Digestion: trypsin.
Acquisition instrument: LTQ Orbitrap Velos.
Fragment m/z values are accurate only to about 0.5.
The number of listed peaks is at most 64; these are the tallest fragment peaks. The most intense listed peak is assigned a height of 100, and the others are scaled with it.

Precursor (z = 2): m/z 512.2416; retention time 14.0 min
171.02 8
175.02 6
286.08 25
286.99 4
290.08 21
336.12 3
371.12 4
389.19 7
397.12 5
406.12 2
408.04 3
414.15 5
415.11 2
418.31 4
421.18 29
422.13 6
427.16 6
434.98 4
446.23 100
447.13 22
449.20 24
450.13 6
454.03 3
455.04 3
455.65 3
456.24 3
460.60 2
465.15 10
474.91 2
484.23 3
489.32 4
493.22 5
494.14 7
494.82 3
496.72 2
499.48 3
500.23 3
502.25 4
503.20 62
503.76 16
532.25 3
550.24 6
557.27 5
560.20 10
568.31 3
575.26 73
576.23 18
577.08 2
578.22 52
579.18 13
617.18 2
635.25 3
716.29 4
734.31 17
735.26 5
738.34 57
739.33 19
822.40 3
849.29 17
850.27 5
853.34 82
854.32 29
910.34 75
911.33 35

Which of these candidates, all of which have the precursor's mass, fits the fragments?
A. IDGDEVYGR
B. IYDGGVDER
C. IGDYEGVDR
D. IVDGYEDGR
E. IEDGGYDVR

Candidate C.

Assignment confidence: 0.99
Explained peaks: 171.02 (b2), 175.02 (y1), 286.08 (b3), 290.08 (y2), 371.12 (y3-H2O), 389.19 (y3), 421.18 (a4), 427.16 (y7²⁺), 446.23 (y4), 447.13 (y4 13C), 449.20 (b4), 450.13 (b4 13C), 455.65 (y8²⁺), 503.20 (precursor-H2O²⁺), 550.24 (a5), 557.27 (y5-H2O), 560.20 (b5-H2O), 575.26 (y5), 576.23 (y5 13C), 578.22 (b5), 579.18 (b5 13C), 617.18 (b6-H2O), 635.25 (b6), 716.29 (b7-H2O), 734.31 (b7), 735.26 (b7 13C), 738.34 (y6), 739.33 (y6 13C), 849.29 (b8), 850.27 (b8 13C), 853.34 (y7), 854.32 (y7 13C), 910.34 (y8), 911.33 (y8 13C)